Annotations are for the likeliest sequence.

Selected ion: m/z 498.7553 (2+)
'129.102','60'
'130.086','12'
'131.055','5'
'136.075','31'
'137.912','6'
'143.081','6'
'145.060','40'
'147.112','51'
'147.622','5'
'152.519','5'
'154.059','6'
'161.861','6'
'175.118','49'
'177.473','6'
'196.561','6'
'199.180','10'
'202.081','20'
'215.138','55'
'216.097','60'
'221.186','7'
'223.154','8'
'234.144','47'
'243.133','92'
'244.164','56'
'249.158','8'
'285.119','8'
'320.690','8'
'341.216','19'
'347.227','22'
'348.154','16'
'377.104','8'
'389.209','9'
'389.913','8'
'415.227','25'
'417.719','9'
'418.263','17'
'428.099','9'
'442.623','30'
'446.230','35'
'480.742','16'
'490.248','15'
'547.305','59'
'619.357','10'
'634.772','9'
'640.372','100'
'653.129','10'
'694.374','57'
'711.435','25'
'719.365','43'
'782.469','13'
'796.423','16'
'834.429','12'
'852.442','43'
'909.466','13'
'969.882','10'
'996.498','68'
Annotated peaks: {"147.11": "y1", "234.14": "y2", "347.23": "y3", "418.26": "y4", "547.31": "y5", "694.37": "y6", "852.44": "y8", "909.47": "y9", "145.06": "b2", "202.08": "b3", "129.10": "y1-H2O", "130.09": "y1-NH3", "389.21": "y7-H2O 2+", "834.43": "y8-H2O", "417.72": "y8-H2O 2+", "446.23": "y9-H2O 2+", "285.12": "b4-H2O", "996.50": "p", "216.10": "internal-GGT", "348.15": "internal-FEA"}
Putative IDs:
1. SGGTFEAISK: 99%
Modifications: none | Intensity explained: 47% | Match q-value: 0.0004 | Observed mass: 995.496 Da | Residues whose order the peaks leave open: none

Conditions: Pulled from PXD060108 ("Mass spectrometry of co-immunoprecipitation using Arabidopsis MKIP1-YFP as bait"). Sample: Arabidopsis thaliana. Co-immunoprecipitation with anti-YFP beads coupled to shotgun proteomics was used to identify proteins bound to the plastid protein MKIP1 in Arabidopsis lines expressing MKIP1-YFP, with untransformed wild-type (Col-0) plants as controls. Three independent experiments with multiple replicate plants were analysed separately. Conditions of this sample: strain: Col-0; extract: anti-YFP co-immunoprecipitate. The digest was prepared with trypsin. These spectra were measured on Q Exactive. These are deconvoluted peaks, so an ion of higher charge, the precursor included, can appear at its 1+ m/z.